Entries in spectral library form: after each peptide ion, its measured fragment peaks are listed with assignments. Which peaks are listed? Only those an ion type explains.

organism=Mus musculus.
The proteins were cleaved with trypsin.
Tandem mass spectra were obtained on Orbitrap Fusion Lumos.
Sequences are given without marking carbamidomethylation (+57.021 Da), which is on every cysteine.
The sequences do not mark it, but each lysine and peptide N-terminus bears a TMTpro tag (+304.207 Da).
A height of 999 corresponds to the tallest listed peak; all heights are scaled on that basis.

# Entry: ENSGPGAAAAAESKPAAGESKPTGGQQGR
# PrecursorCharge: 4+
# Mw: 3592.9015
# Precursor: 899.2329
# m/z	norm. int.	ion
175.118	149	y1
226.118	64	int PGA
232.140	52	y2
305.214	242	tag ion
434.256	158	b1
548.299	141	b2
602.299	62	y6
635.330	156	b3
692.352	464	b4
783.372	70	y8-17
789.404	90	b5
800.398	562	y8
846.426	425	b6
917.463	407	b7
988.500	353	b8
1059.537	237	b9
1130.574	74	b10
1201.609	79	b11
1319.730	256	y10
1330.651	56	b12
1417.690	75	b13
1505.792	104	y12
1576.832	55	y13
1744.920	999	y15
1849.986	218	b14
2264.253	99	y17
2535.371	92	y20
2606.403	116	y21
2902.551	68	y25
END
Confidence: 99%

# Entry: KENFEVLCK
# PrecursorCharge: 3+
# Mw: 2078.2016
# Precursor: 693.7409
# m/z	norm. int.	ion
120.080	133	Imm-F
305.214	396	tag ion
451.319	521	y1
490.803	169	b3(2+)
564.338	88	b4(2+)
611.349	447	y2
724.432	286	y3
734.935	60	b7(2+)
823.498	133	y4
952.541	55	y5
1228.715	197	a5
1256.709	999	b5
1355.775	288	b6
2079.196	72	parent
END
Confidence: 98%

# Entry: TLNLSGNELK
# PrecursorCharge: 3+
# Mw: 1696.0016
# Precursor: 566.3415
# m/z	norm. int.	ion
145.060	24	int SG
172.071	39	int GN
200.139	28	int LN-28
201.123	36	int LS
226.082	40	int NE-18
228.134	46	int LN
244.092	34	int NE
259.103	27	int SGN
301.114	27	int GNE
305.214	174	tag ion
341.218	26	int LNL
406.261	212	b1
451.319	999	y1
491.351	25	a2
501.334	20	b2-18
519.345	235	b2
564.403	344	y2
605.393	79	a3
633.388	880	b3
675.434	37	y3-18
693.446	64	y3
718.477	74	a4
746.472	225	b4
807.487	21	y4
815.493	26	b5-18
816.479	40	b5-17
833.503	110	b5
847.483	35	y5-17
864.509	32	y5
872.514	20	b6-18
890.525	67	b6
1004.566	37	b7
1133.610	68	b8
END
Confidence: 99%

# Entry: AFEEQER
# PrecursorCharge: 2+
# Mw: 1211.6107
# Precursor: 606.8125
# m/z	norm. int.	ion
112.087	110	Imm-R-17
120.080	278	Imm-F
158.092	337	y1-17
175.118	999	y1
286.147	54	y2-18
287.134	113	y2-17
304.162	144	y2
305.214	131	tag ion
348.256	114	a1
369.139	151	int EEQ-18
376.251	363	b1
387.148	121	int EEQ
406.160	149	int FEE
414.209	83	y3-18
415.193	135	y3-17
432.219	422	y3
495.324	57	a2
523.318	328	b2
534.219	46	int FEEQ
543.250	69	y4-18
561.261	410	y4
624.366	65	a3
652.361	412	b3
672.294	41	y5-18
690.304	86	y5
753.407	63	a4
781.402	181	b4
837.371	131	y6
909.459	63	b5
END
Confidence: 99%

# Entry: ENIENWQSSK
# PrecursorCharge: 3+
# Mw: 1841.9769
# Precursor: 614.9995
# m/z	norm. int.	ion
159.091	920	Imm-W
305.214	523	tag ion
315.146	50	int WQ
368.220	70	y4-18(2+)
406.261	110	a1
434.256	301	b1
451.319	793	y1
520.304	75	a2
538.351	400	y2
548.299	999	b2
625.383	739	y3
633.388	286	a3
661.382	589	b3
736.415	168	y4-17
753.441	148	y4
762.430	92	a4
790.425	565	b4
876.472	120	a5
904.467	663	b5
1090.547	129	b6
END
Confidence: 99%

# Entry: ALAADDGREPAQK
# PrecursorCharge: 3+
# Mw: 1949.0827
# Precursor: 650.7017
# m/z	norm. int.	ion
305.214	762	tag ion
348.256	240	a1
376.251	913	b1
451.319	764	y1
489.334	599	b2
560.371	557	b3
579.378	194	y2
631.408	162	b4
746.435	343	b5
747.467	552	y4
1089.631	999	y7
1186.596	122	b9-17
1204.657	428	y8
1390.717	149	y10
1461.757	193	y11
1950.086	631	parent
END
Confidence: 99%